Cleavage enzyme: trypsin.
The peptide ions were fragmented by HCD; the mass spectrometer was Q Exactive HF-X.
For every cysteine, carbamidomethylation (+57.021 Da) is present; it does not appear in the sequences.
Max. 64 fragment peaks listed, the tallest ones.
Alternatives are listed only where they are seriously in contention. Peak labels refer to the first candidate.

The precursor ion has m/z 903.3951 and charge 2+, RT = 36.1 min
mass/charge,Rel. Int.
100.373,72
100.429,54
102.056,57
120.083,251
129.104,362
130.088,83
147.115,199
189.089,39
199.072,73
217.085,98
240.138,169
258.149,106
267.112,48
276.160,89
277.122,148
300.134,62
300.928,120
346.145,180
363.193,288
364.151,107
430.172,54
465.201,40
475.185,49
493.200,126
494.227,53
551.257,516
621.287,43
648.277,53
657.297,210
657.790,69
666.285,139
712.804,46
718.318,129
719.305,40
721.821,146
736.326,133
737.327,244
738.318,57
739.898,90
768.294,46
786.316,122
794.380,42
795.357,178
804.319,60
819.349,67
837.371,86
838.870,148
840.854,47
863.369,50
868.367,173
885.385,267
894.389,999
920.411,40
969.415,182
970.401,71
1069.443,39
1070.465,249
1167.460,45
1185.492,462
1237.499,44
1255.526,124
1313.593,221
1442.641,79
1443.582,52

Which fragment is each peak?
102.056 a(1)
120.083 imm. F
129.104 y(1)-18
130.088 y(1)-17
147.115 y(1)
189.089 a(2)
199.072 b(2)-18
217.085 b(2)
258.149 y(2)-18
276.160 y(2)
277.122 int. FE
346.145 b(3)-18
363.193 y(3)
364.151 b(3)
475.185 b(4)-18
493.200 b(4)
494.227 y(4)
551.257 y(5)
621.287 b(5)
648.277 y(6)-18
657.297 y(12)^2+
666.285 y(6)
718.318 b(6)-18
719.305 y(7)-18
721.821 y(13)^2+
736.326 b(6)
737.327 y(7)
795.357 y(14)^2+
837.371 b(7)
838.870 y(15)^2+
868.367 y(8)
894.389 precursor-18^2+
920.411 b(8)-18
969.415 y(9)
1070.465 y(10)
1185.492 y(11)
1255.526 b(11)
1313.593 y(12)
1442.641 y(13)
1443.582 b(13)

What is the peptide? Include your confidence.
#1 ESFEKDTTMADGMSEK (firm)